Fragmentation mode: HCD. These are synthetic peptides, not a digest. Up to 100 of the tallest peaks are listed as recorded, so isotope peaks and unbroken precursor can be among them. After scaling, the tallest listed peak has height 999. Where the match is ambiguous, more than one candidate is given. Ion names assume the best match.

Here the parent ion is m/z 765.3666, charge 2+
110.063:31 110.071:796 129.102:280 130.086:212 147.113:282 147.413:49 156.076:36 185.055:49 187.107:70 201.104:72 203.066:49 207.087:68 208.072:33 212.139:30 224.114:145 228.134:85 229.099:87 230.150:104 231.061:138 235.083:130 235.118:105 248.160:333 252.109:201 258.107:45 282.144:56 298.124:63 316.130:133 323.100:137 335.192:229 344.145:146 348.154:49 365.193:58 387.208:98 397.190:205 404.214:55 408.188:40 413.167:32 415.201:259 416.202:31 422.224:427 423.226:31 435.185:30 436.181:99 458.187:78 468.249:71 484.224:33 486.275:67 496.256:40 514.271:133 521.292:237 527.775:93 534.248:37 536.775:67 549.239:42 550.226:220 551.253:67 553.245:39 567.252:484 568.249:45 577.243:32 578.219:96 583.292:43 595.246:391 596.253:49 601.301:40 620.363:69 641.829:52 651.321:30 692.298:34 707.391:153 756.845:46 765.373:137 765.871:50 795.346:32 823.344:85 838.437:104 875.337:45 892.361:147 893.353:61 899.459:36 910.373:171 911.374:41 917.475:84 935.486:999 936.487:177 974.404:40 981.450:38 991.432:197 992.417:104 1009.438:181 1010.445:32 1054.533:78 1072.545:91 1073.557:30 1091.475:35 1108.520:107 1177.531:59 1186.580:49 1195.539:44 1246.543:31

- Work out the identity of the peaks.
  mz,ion
147.113,y1
248.160,y2
335.192,y3
422.224,y4
521.292,y5
620.363,y6
707.391,y7
838.437,y8
935.486,y9
468.249,y9++
1072.545,y10
536.775,y10++
1186.580,y11
231.061,b2
344.145,b3
458.187,b4
595.246,b5
692.298,b6
823.344,b7
910.373,b8
1009.438,b9
1195.539,b11
129.102,y1-H2O
130.086,y1-NH3
230.150,y2-H2O
404.214,y4-H2O
917.475,y9-H2O
1054.533,y10-H2O
527.775,y10-H2O++
641.829,y12-NH3++
578.219,b5-NH3
892.361,b8-H2O
991.432,b9-H2O
992.417,b9-NH3
1091.475,b10-NH3
1177.531,b11-H2O
203.066,a2
567.252,a5
795.346,a7
981.450,a9
187.107,internal SV
201.104,internal PM-CO
224.114,internal NH-CO
228.134,internal IN
229.099,internal PM
235.118,internal HP
252.109,internal NH
298.124,internal PMS-H2O
316.130,internal PMS
365.193,internal INH
415.201,internal PMSV
514.271,internal PMSVV
601.301,internal PMSVVS
110.071,imm H
416.202,internal PMSV iso1
423.226,y4 iso1
596.253,b5 iso1
911.374,b8 iso1
936.487,y9 iso1
1010.445,b9 iso1
1073.557,y10 iso1

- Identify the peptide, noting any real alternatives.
  DDINHPMSVVSSTK [confident]

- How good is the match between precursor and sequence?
  Since the calculated m/z is 765.3669, the error works out to -0.3 ppm.

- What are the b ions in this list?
  b2, b3, b4, b5, b6, b7, b8, b9 and b11.

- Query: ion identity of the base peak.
  Ion y9 is the peak at m/z 935.486: the last 9 residues (PMSVVSSTK), charge 1+.